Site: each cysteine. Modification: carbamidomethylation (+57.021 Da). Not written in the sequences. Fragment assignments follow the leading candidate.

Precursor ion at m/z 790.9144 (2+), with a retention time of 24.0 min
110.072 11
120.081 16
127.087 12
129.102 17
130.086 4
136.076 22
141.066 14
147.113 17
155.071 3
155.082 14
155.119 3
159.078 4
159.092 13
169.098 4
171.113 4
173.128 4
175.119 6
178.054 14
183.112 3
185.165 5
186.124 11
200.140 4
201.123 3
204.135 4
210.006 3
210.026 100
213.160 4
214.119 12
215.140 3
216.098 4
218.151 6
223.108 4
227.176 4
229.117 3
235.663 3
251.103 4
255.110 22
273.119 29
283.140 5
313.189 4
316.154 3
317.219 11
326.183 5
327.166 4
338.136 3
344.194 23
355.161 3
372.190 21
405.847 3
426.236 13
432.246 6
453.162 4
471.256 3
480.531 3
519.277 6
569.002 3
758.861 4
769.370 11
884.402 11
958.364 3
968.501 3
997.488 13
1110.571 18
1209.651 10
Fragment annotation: 147.113 (y1), 218.151 (y2), 317.219 (y3), 432.246 (y4), 519.277 (y5), 769.370 (y7), 884.402 (y8), 997.488 (y9), 1110.571 (y10), 1209.651 (y11), 159.078 (b2), 273.119 (b3), 372.190 (b4), 471.256 (b5), 129.102 (y1-H2O), 130.086 (y1-NH3), 200.140 (y2-H2O), 201.123 (y2-NH3), 141.066 (b2-H2O), 255.110 (b3-H2O), 355.161 (b4-NH3), 344.194 (a4), 313.189 (int. NVV), 338.136 (int. SYS), 453.162 (int. DSYS), 136.076 (immonium Y)
Plausible peptides:
- GTNVVILDSYSDVAK - 0.99
Modified residues: none; Chemical formula: C69H113N17O25; Mass error: +3.1 ppm; Bonds covered: 12 of 14; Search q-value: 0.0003; Neutral mass: 1579.814 Da

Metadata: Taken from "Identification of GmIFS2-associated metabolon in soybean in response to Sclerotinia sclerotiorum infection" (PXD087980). The sample comes from Glycine max. Sample conditions: strain: Williams 82; material: stem; genotype: GmIFS2-YFP transgenic; treatment: Sclerotinia sclerotiorum infection; extract: anti-GFP co-immunoprecipitation. The peptides come from proteins digested with trypsin. Source instrument: Q Exactive.